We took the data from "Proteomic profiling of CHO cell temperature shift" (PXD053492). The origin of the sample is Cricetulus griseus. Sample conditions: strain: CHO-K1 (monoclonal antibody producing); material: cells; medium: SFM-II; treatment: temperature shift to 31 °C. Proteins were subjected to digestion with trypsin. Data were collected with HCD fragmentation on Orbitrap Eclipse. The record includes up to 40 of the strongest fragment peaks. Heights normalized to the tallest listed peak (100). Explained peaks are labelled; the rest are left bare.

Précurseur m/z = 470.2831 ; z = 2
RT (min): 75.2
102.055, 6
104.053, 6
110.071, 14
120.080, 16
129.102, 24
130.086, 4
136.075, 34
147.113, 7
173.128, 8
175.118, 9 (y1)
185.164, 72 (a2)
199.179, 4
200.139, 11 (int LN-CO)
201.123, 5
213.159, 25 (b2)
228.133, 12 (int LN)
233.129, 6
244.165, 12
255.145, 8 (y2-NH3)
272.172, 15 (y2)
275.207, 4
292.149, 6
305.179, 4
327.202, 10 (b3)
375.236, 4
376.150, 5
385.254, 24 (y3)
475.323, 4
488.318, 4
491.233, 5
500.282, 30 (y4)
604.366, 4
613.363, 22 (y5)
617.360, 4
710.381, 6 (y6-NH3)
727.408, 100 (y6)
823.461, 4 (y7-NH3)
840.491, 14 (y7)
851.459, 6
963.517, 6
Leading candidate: VLNIDIPR 0.99
PTMs: none | Chemical formula: C42H74N12O12 | Monoisotopic mass: 938.5549 Da | Precursor mass error: -3.5 ppm | Backbone bonds with an ion: 7 of 7 | Organism: Cricetulus griseus